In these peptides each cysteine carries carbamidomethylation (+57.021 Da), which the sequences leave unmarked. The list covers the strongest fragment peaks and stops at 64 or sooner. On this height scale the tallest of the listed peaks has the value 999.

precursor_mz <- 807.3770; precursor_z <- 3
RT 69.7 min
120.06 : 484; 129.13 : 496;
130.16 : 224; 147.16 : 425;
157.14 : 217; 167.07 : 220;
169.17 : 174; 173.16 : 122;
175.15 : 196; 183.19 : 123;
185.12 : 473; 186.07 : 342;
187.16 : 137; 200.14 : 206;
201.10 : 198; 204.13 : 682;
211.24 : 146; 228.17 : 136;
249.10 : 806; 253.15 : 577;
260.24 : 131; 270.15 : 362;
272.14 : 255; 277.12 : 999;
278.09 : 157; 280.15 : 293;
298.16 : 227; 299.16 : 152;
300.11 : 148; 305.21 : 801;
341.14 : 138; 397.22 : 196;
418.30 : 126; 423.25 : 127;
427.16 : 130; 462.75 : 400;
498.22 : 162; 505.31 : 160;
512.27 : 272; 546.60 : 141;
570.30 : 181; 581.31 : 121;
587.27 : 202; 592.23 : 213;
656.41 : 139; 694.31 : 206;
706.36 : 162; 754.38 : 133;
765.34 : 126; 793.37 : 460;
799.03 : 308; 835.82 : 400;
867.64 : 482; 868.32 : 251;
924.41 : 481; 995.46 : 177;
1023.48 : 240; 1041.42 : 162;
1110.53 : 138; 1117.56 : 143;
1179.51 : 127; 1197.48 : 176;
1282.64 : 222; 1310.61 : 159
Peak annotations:
mz,ion
147.16,y1
260.24,y2
423.25,y3
570.30,y4
754.38,y12++
546.60,y13+++
867.64,y14++
924.41,y15++
277.12,b2
129.13,y1-H2O
249.10,a2
120.06,F immonium
Candidate sequences:
#1 FELPSIPENCGHNAHM(+15.99)FYIK: 90%
Modifications: oxidation on M16; Monoisotopic mass: 2419.1089 Da; Precursor mass error: +0.1 ppm; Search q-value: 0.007; Measured neutral mass: 2419.109 Da

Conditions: The sample material stems from Salmonella phage SPN3US. Sample details: material: cells; medium: M9CA medium with glucose. Enzyme: trypsin. Source instrument: Orbitrap Fusion Lumos. Fragment masses are of low resolution, good to about 0.5 m/z.